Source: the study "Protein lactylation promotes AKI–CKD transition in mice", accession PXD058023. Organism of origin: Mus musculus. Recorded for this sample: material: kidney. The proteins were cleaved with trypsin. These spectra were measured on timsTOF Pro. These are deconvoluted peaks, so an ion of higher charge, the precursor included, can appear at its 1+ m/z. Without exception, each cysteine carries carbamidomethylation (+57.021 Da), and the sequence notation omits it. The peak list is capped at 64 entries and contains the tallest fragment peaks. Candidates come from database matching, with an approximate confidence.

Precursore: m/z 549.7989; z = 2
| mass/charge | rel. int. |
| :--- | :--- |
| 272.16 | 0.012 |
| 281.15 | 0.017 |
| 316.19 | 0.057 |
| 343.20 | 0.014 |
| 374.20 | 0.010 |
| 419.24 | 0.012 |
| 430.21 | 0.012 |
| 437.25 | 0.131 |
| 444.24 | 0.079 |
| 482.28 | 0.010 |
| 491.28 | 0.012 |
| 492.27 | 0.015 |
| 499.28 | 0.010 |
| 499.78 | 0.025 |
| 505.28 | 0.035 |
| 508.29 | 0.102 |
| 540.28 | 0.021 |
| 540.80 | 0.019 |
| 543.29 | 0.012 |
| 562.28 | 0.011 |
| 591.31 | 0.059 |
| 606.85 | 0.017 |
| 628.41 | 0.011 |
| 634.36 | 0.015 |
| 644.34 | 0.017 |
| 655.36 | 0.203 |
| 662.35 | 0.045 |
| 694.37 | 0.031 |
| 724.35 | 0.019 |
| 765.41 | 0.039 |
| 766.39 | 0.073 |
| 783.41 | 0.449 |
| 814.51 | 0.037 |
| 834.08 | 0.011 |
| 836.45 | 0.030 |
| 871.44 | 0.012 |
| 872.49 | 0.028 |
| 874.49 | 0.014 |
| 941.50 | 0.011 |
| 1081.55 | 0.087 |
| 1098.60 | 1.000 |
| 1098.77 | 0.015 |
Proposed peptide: TK(+86.04)QFAPIHA
P(correct): 90%
Mods: hydroxyisobutyrylation on K2
Error: -3.4 ppm
Share of listed intensity explained: 83%
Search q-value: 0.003
Specificity: one end was not made by the enzyme
Fragment annotation: 437.25: y4 | 508.29: y5 +A | 655.36: y6 +F | 783.41: y7 +Q | 499.28: y8(2+) +K(+86.04) | 316.19: b2 +TK(+86.04) | 444.24: b3 +Q | 591.31: b4 +F | 662.35: b5 +A | 872.49: b7 +PI | 505.28: b8(2+) +H | 419.24: y4-H2O | 766.39: y7-NH3 | 644.34: b5-H2O | 634.36: a5 | 540.80: precursor-H2O(2+) | 1098.60: precursor | 343.20: internal K(+86.04)Q